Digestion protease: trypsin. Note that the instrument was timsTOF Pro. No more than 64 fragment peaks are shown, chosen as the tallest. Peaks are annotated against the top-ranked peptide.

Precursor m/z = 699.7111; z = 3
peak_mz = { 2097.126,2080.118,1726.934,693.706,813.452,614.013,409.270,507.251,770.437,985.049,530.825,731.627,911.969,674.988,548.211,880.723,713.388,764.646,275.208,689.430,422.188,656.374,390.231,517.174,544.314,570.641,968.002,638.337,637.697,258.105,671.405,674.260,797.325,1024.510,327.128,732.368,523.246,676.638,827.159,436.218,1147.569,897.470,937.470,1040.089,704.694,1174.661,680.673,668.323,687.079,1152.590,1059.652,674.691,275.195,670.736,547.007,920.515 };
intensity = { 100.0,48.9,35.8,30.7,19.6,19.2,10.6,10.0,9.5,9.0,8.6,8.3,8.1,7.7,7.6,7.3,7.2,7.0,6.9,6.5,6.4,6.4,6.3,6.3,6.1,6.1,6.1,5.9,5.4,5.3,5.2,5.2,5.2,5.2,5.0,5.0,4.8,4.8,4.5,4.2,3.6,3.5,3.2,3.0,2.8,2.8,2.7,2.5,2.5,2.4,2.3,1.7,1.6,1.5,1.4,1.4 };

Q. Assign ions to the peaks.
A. 258.105 -> b3 | 275.208 -> y2 | 390.231 -> y3 | 614.013 -> y16+++ | 656.374 -> y11++ | 671.405 -> y6-H2O | 689.430 -> y6 | 693.706 -> p-H2O+++ | 713.388 -> y12++ | 813.452 -> y14++ | 911.969 -> b17++ | 920.515 -> y16++ | 1059.652 -> y9 | 1174.661 -> y10 | 1726.934 -> y15 | 2097.126 -> p

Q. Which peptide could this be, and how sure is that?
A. EGAITSLNHDEIKVTVDKK - high, 99%